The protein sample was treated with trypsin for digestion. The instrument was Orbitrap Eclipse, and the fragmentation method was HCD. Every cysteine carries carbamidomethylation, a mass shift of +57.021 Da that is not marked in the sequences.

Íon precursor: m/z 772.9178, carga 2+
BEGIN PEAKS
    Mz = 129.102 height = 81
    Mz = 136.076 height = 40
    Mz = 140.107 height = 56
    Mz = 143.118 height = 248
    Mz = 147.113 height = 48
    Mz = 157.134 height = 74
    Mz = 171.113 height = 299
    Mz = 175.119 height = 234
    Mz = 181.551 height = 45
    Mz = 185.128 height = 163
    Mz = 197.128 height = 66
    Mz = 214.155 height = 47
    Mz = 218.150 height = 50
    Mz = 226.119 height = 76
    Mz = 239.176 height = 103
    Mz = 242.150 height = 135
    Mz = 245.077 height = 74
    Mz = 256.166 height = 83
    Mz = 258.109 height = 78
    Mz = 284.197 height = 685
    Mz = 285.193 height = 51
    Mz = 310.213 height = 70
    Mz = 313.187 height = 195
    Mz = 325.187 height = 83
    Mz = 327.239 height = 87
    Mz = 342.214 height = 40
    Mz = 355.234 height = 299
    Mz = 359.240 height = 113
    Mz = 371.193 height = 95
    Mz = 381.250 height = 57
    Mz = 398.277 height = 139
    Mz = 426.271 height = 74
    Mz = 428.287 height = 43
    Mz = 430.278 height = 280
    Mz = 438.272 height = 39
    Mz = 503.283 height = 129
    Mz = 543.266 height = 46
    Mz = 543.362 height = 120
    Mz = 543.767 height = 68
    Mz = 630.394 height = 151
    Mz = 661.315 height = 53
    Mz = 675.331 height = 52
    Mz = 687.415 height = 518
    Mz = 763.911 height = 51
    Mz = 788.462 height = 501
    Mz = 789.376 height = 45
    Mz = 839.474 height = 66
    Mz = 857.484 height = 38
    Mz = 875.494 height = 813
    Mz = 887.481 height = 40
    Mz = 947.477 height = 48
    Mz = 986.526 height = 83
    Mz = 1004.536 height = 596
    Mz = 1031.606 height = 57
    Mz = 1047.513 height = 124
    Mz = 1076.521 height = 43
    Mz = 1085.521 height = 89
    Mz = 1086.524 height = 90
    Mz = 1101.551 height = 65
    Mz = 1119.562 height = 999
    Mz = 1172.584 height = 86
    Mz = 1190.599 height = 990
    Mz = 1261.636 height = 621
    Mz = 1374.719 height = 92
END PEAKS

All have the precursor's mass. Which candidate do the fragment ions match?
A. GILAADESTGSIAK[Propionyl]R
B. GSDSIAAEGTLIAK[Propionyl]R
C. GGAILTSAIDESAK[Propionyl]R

A

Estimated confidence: good, 90%
Fragment annotation:
143.118 a2
157.134 internal LA-28
171.113 b2
175.119 y1
185.128 internal LA
245.077 internal DE
256.166 internal AK[Propionyl]
258.109 internal AAD
284.197 b3
327.239 a4
342.214 y2-17
355.234 b4
359.240 y2
371.193 internal LAAD
398.277 a5
426.271 b5
430.278 y3
543.362 y4
630.394 y5
687.415 y6
763.911 precursor-18^2
788.462 y7
857.484 y8-18
875.494 y8
986.526 y9-18
1004.536 y9
1101.551 y10-18
1119.562 y10
1172.584 y11-18
1190.599 y11
1261.636 y12
1374.719 y13